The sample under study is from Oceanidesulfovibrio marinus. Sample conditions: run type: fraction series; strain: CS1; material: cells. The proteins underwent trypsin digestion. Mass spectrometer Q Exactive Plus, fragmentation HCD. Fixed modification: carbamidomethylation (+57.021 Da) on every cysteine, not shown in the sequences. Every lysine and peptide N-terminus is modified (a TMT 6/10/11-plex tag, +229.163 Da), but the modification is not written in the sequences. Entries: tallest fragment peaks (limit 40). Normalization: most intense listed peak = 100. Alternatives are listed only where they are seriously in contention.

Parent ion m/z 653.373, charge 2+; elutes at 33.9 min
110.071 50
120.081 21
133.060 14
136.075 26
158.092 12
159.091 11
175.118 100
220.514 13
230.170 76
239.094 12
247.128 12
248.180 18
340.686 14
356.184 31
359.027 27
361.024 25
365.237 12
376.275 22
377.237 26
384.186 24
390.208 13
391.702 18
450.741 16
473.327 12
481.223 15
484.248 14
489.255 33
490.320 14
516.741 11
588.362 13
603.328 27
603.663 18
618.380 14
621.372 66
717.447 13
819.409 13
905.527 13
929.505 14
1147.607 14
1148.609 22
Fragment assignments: {"immonium F": 120.081, "y1-17": 158.092, "y1": 175.118, "whole tag": 230.170, "b1": 377.237, "y3-17": 384.186, "b2": 490.320, "b3": 618.380, "b4": 717.447, "b6": 905.527, "y8": 929.505}
Candidates, best first:
1. FLQVTSPER	high, 99%
Formula: C56[13C]4H97N14[15N]O17
Monoisotopic mass: 1304.7291 Da
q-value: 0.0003
Species: Oceanidesulfovibrio marinus
Observed mass: 1304.731 Da